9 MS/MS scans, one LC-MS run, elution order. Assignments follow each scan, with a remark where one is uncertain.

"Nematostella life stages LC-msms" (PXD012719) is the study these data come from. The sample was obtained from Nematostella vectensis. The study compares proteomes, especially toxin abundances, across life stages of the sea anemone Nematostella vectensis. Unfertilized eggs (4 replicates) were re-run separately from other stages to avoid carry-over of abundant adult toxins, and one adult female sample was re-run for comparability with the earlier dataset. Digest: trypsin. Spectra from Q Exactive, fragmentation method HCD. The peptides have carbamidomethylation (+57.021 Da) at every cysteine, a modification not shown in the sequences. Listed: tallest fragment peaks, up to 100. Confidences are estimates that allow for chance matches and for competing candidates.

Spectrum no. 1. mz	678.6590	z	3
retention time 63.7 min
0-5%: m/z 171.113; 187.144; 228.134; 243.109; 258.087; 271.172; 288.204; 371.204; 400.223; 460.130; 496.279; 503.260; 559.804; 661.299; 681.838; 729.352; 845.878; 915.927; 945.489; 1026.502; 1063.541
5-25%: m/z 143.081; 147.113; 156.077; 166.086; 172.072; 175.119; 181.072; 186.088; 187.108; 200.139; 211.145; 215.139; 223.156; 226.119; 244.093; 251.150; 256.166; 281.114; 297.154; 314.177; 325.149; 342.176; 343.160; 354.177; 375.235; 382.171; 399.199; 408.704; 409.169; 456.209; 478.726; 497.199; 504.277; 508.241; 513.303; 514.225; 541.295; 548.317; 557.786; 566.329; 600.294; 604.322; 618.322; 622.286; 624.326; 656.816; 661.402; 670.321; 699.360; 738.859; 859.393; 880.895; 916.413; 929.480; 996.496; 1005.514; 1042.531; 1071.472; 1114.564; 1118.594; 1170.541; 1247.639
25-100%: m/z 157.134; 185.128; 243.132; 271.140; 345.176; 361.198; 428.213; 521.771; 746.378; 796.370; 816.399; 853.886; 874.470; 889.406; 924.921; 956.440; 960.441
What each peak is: 175.12 [y1]; 288.20 [y2]; 375.24 [y3]; 504.28 [y4]; 618.32 [y5]; 746.38 [y6]; 874.47 [y7]; 1005.51 [y8]; 503.26 [y8^2]; 1118.59 [y9]; 559.80 [y9^2]; 1247.64 [y10]; 624.33 [y10^2]; 681.84 [y11^2]; 738.86 [y12^2]; 796.37 [y13^2]; 853.89 [y14^2]; 889.41 [y15^2]; 924.92 [y16^2]; 960.44 [y17^2]; 185.13 [b2]; 256.17 [b3]; 729.35 [y6-17]; 880.90 [y15-17^2]; 916.41 [y16-17^2]; 157.13 [a2]; 143.08 [int(AA)]; 215.14 [int(EL-28)]; 243.11 [int(QN)]; 243.13 [int(EL)]; 244.09 [int(NE)]; 371.20 [int(KQN)]; 460.13 [int(DDND)]
Potential peptides:
- LAAADDNDELMKQNESLR picked at isotope +1 (99%)

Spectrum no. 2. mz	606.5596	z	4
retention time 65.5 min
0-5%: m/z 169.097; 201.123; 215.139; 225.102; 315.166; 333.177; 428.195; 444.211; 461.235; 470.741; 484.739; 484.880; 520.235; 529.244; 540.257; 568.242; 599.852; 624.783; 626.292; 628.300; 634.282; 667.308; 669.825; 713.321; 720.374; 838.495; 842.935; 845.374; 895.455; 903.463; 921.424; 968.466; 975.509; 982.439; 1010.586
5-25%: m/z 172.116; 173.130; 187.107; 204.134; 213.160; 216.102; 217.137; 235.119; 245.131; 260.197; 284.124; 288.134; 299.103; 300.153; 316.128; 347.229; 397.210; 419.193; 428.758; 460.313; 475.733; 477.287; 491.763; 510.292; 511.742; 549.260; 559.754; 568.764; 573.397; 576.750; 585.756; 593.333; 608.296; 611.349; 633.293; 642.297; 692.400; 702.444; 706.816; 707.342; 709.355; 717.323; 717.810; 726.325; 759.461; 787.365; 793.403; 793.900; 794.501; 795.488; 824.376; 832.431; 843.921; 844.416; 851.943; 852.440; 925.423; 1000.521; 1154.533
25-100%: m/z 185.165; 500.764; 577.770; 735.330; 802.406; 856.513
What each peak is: 347.23 [y3]; 460.31 [y4]; 573.40 [y5]; 702.44 [y6]; 759.46 [y7]; 856.51 [y8]; 428.76 [y8^2]; 477.29 [y9^2]; 1010.59 [y10]; 316.13 [b2]; 845.37 [b7]; 585.76 [b10^2]; 642.30 [b11^2]; 706.82 [b12^2]; 735.33 [b13^2]; 925.42 [b17^2]; 838.50 [y8-18]; 576.75 [b10-18^2]; 633.29 [b11-18^2]; 726.33 [b13-18^2]; 288.13 [a2]; 284.12 [int(EGP)]; 300.15 [int(LEG)]; 397.21 [int(LEGP)]; 510.29 [int(PGEIL)]; 667.31 [int(PHTGHH)]
Potential peptides:
- WEPHTGHHTSLEGPPGEILTVK picked at isotope +1 (99%)

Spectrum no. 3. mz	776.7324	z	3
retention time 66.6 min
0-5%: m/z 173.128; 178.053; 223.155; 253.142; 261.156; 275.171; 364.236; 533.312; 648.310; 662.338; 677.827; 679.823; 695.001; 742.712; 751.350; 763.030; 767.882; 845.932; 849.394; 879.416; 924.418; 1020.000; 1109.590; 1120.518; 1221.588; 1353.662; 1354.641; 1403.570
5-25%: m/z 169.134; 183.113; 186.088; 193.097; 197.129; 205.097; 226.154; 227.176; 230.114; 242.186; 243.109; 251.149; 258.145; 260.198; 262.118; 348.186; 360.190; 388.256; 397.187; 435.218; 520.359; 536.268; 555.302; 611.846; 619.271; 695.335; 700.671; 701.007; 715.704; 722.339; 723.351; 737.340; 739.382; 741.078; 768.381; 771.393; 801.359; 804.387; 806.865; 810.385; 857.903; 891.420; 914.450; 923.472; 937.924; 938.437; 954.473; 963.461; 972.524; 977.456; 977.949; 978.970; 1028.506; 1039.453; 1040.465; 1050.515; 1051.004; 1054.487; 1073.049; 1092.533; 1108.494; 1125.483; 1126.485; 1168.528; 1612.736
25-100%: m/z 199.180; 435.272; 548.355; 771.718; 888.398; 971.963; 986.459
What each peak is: 260.20 [y2]; 533.31 [y4]; 891.42 [y7]; 1054.49 [y8]; 1168.53 [y9]; 1353.66 [y11]; 1612.74 [y14]; 806.87 [y14^2]; 888.40 [y15^2]; 937.92 [y16^2]; 986.46 [y17^2]; 1050.52 [y18^2]; 700.67 [y18^3]; 227.18 [b2]; 977.46 [b17^2]; 242.19 [y2-18]; 977.95 [y17-17^2]; 169.13 [b3-18^2]; 199.18 [a2]; 360.19 [int(PVY)]; 619.27 [int(PVYGSD)]; 701.01 [y18^3+i]
Potential peptides:
- ILKPVYGSDGKNYDNECLLK picked at isotope +2 (99%)

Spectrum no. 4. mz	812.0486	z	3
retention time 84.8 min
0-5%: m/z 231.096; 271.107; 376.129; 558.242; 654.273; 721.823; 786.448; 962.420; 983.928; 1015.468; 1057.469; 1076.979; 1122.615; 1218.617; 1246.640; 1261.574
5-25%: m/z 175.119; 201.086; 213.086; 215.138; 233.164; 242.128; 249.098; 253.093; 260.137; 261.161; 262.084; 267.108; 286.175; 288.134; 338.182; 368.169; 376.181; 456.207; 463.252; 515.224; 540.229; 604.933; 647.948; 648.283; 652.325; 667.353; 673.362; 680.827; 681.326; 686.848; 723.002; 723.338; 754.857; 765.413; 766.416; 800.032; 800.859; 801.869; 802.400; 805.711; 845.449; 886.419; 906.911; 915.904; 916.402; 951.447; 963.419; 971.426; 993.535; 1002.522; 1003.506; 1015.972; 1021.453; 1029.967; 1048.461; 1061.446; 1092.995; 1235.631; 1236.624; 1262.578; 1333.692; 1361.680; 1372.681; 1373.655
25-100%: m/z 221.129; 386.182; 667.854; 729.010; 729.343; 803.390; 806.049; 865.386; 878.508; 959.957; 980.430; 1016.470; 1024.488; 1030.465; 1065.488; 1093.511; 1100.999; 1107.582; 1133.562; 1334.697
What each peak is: 175.12 [y1]; 338.18 [y2]; 878.51 [y7]; 993.54 [y8]; 1107.58 [y9]; 1235.63 [y10]; 1372.68 [y11]; 686.85 [y11^2]; 886.42 [y14^2]; 959.96 [y15^2]; 1024.49 [y16^2]; 1093.00 [y17^2]; 729.01 [y17^3]; 386.18 [b3]; 515.22 [b4]; 1061.45 [b8]; 1218.62 [y10-17]; 951.45 [y15-17^2]; 1015.47 [y16-18^2]; 1015.97 [y16-17^2]; 368.17 [b3-18]; 221.13 [a2]; 805.71 [precursor-18^3]; 806.05 [precursor-17^3]; 729.34 [y17^3+i]; 1016.47 [y16-17^2+i]; 1236.62 [y10+i]
Potential peptides:
- TFHEFFHDHQNDSLNLLYR picked at isotope +1 (99%)

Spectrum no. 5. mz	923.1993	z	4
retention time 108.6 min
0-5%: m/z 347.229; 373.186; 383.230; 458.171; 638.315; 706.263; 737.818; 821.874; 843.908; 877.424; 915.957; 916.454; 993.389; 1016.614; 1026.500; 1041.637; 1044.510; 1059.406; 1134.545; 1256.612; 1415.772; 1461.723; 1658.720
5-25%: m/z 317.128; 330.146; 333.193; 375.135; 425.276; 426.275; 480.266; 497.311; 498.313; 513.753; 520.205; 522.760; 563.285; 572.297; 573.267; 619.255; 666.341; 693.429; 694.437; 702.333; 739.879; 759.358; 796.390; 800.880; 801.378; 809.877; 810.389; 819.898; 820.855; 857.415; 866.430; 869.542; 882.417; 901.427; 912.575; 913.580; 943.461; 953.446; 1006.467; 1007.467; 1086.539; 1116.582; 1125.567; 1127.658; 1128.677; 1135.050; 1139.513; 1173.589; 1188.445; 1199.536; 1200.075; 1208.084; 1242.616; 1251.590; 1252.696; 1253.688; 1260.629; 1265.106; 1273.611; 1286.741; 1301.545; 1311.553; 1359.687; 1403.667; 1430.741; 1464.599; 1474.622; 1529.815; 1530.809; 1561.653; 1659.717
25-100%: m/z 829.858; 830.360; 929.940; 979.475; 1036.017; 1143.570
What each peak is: 739.88 [y12^2]; 819.90 [y13^2]; 901.43 [y14^2]; 929.94 [y15^2]; 979.48 [y16^2]; 1036.02 [y17^2]; 1086.54 [y18^2]; 1208.08 [y20^2]; 1273.61 [y21^2]; 882.42 [y22^3]; 796.39 [b7]; 943.46 [b8]; 1044.51 [b9]; 522.76 [b9^2]; 1143.57 [b10]; 572.30 [b10^2]; 1403.67 [b12]; 702.33 [b12^2]; 759.36 [b13^2]; 809.88 [b14^2]; 866.43 [b15^2]; 915.96 [b16^2]; 1461.72 [y12-17]; 1134.55 [y19-18^2]; 1135.05 [y19-17^2]; 1265.11 [y21-17^2]; 1026.50 [b9-18]; 513.75 [b9-18^2]; 1125.57 [b10-18]; 563.29 [b10-18^2]; 1256.61 [b11-18]; 800.88 [b14-18^2]; 801.38 [b14-17^2]; 857.42 [b15-18^2]; 375.14 [int(MEN)]; 916.45 [b16^2+i]
Potential peptides:
- TKHENSVFTVMENTLVGYCPVTYTTLNERER picked at isotope +1 (90%)

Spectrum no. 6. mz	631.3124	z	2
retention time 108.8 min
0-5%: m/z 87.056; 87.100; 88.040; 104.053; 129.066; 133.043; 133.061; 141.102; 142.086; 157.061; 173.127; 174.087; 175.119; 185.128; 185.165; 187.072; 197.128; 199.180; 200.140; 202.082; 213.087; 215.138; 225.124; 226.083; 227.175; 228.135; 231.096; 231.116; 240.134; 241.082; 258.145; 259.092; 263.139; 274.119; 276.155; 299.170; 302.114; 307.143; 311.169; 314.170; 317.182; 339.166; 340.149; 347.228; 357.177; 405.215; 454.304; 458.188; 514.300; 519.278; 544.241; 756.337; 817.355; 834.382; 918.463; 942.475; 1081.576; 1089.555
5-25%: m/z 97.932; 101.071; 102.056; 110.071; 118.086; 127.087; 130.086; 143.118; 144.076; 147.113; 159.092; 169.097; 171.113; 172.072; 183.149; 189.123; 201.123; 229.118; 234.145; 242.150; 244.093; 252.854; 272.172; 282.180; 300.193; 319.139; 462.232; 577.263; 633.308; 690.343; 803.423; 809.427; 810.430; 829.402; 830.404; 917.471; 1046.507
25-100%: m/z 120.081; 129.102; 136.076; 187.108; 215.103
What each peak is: 147.11 [y1]; 276.16 [y2]; 462.23 [y3]; 577.26 [y4]; 690.34 [y5]; 803.42 [y6]; 917.47 [y7]; 1046.51 [y8]; 215.10 [b2]; 458.19 [b4]; 129.10 [y1-18]; 130.09 [y1-17]; 258.15 [y2-18]; 88.04 [a1]; 187.11 [a2]; 339.17 [int(ENI-18)]; 357.18 [int(ENI)]; 544.24 [int(LDWE)]; 87.06 [immonium N]; 102.06 [immonium E]; 159.09 [immonium W]
Potential peptides:
- DVENILDWEK picked at isotope +1 (99%)

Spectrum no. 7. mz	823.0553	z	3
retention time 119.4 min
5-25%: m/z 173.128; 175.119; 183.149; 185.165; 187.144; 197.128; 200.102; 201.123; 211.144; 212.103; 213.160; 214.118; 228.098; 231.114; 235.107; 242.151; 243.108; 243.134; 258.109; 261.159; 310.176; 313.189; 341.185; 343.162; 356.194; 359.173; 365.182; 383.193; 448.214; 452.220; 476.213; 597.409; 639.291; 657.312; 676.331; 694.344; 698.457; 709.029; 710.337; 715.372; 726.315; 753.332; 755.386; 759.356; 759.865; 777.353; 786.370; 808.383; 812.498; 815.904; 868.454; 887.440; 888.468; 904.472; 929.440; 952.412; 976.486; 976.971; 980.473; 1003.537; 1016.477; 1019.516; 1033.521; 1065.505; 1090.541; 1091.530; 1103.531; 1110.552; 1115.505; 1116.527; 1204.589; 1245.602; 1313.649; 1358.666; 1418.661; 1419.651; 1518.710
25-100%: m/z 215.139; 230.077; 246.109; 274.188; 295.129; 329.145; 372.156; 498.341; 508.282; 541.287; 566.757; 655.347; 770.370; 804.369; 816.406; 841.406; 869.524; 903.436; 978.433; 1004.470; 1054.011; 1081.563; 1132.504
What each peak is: 310.18 [y2]; 508.28 [y4]; 655.35 [y5]; 770.37 [y6]; 841.41 [y7]; 1004.47 [y8]; 1103.53 [y9]; 1204.59 [y10]; 676.33 [y11^2]; 243.13 [b2]; 1115.51 [b11]; 372.16 [b3-18]; 980.47 [b10-64]; 215.14 [a2]
Potential peptides:
- EIM[Oxidation]TNGPVEGAFTVYADFPTYK picked at isotope +1 (75%)
- EIM[Oxidation]TN[Deamidated]GPVEGAFTVYADFPTYK (10%)

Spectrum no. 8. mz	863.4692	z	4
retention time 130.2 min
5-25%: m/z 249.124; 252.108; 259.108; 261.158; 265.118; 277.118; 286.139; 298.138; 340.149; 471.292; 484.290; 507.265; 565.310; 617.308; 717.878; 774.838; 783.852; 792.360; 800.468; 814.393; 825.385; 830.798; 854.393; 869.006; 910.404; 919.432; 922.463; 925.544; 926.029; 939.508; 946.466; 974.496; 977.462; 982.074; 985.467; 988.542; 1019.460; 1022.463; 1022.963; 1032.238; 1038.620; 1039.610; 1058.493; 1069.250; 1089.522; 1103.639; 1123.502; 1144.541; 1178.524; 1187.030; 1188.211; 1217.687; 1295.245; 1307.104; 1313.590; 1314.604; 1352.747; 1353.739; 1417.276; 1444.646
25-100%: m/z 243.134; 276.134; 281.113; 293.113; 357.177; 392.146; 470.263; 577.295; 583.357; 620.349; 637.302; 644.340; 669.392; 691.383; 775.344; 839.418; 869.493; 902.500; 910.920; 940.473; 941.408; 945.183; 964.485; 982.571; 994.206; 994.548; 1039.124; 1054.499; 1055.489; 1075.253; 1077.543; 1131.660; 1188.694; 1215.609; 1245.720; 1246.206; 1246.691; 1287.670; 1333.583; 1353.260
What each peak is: 471.29 [y4]; 669.39 [y6]; 800.47 [y15^2]; 869.01 [y16^2]; 925.54 [y17^2]; 982.07 [y18^2]; 1038.62 [y19^2]; 1131.66 [y21^2]; 1188.21 [y22^2]; 1245.72 [y23^2]; 830.80 [y23^3]; 1295.25 [y24^2]; 1352.75 [y25^2]; 1417.28 [y26^2]; 945.18 [y26^3]; 994.21 [y27^3]; 357.18 [b3]; 470.26 [b4]; 340.15 [b3-17]; 974.50 [b17-17^2]; 286.14 [int(DLG)]; 392.15 [int(FED)]; 982.57 [y18^2+i]; 994.55 [y27^3+i]; 1039.12 [y19^2+i]; 1353.26 [y25^2+i]
Potential peptides:
- NIELFEDVDLGEILLHNVGLAGYKKPTPVQK picked at isotope +1 (75%)
- NIELFEDVDLGEILLHN[Deamidated]VGLAGYKKPTPVQK (20%)

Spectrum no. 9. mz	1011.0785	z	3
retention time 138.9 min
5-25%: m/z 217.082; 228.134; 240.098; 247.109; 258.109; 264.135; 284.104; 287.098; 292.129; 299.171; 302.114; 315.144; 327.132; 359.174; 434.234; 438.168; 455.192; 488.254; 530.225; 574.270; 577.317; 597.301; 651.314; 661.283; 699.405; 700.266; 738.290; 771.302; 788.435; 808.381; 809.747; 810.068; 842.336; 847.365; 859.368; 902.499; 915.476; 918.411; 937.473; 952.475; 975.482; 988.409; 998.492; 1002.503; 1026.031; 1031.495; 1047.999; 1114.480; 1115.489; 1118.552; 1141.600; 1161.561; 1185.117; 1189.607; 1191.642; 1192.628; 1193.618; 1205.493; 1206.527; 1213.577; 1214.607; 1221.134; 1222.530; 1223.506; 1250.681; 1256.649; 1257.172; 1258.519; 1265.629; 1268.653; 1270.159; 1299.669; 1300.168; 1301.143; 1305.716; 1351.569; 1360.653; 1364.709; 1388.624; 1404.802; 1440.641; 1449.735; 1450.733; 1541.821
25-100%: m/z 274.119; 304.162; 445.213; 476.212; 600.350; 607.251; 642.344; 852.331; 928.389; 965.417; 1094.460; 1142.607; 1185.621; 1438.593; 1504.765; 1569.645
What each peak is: 304.16 [y2]; 476.21 [y4]; 607.25 [y5]; 738.29 [y6]; 852.33 [y7]; 965.42 [y8]; 1094.46 [y9]; 1222.53 [y10]; 1351.57 [y11]; 1438.59 [y12]; 1569.65 [y13]; 292.13 [b2]; 455.19 [b3]; 859.37 [b7]; 988.41 [b8]; 1205.49 [y10-17]; 274.12 [b2-18]; 438.17 [b3-17]; 700.27 [b5-17]; 771.30 [b6-17]; 842.34 [b7-17]; 264.14 [a2]; 258.11 [int(DAA)]; 359.17 [int(LNM)]
Potential peptides:
- QYYFDAAEAESWMSEQELNMMGDER picked at isotope +1 (99%)